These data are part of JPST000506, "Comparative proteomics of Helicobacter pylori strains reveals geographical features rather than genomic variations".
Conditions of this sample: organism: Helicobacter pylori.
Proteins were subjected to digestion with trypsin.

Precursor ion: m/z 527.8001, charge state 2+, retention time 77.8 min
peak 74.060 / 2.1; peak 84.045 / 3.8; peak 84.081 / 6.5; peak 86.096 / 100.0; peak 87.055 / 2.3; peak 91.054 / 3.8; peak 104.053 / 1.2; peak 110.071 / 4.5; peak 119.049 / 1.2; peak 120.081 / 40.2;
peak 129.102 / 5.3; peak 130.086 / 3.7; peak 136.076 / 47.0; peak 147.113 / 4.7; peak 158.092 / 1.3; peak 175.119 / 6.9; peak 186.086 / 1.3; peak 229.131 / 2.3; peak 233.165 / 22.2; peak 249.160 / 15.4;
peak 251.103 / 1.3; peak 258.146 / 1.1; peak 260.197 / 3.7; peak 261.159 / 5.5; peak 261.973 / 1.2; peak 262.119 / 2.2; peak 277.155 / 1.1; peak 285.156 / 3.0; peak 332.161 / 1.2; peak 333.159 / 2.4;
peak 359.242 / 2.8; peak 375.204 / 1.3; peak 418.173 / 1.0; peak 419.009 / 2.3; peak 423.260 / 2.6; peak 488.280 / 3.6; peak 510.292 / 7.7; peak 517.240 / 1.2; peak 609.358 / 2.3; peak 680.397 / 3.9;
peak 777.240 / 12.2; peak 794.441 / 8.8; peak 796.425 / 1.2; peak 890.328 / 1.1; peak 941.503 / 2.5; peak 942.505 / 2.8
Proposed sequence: IFNAVSYLK
Conf.: tentative
Runners-up: LFNAVSYLK (tentative)
Observed mass: 1053.586 Da
Fragment annotation (best match):
  84.081 immonium K-NH3
  86.096 immonium L/I
  87.055 immonium N
  120.081 immonium F
  129.102 y1-H2O
  130.086 y1-NH3
  136.076 immonium Y
  147.113 y1
  158.092 NA-CO internal
  186.086 NA internal
  233.165 a2
  249.160 YL-CO internal
  251.103 SY internal
  258.146 AVS internal
  260.197 y2
  261.159 b2
  262.119 FN internal
  277.155 YL internal
  285.156 NAV internal
  375.204 b3
  423.260 y3
  510.292 y4
  609.358 y5
  680.397 y6
  794.441 y7
  941.503 y8
  942.505 y8 isotope